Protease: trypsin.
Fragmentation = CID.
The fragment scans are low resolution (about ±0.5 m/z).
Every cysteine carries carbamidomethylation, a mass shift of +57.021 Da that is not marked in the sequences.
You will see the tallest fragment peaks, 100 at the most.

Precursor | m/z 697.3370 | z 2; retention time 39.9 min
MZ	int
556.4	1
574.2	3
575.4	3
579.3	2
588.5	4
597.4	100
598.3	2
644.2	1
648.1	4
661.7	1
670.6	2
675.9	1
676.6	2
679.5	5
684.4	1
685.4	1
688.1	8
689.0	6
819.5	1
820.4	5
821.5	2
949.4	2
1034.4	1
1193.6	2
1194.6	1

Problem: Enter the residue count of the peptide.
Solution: The peptide has 14 residues.

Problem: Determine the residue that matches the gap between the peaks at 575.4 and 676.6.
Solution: Subtraction gives 101.2, which matches the residue mass of threonine (T) (101.0).

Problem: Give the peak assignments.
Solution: 575.4 y6+, 676.6 y7+ +T, 820.4 y9+ +GS, 1193.6 y12+ +PFE, 597.4 y12++, 648.1 y13++ +T, 574.2 b5+, 819.5 b8+ +GST, 588.5 y12-H2O++, 821.5 y9+ iso1, 1194.6 y12+ iso1

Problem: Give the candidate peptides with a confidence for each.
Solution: {"VTPFEGSTSQGGAR": 0.99}

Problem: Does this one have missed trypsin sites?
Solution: Zero missed sites.

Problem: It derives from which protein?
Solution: Dihydrolipoyllysine-residue succinyltransferase component of 2-oxoglutarate dehydrogenase complex, mitochondrial (A0A8W8I7C5), residues 248 to 261 (not unique: other genes encoding it, 5).

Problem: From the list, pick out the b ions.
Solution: b5 and b8.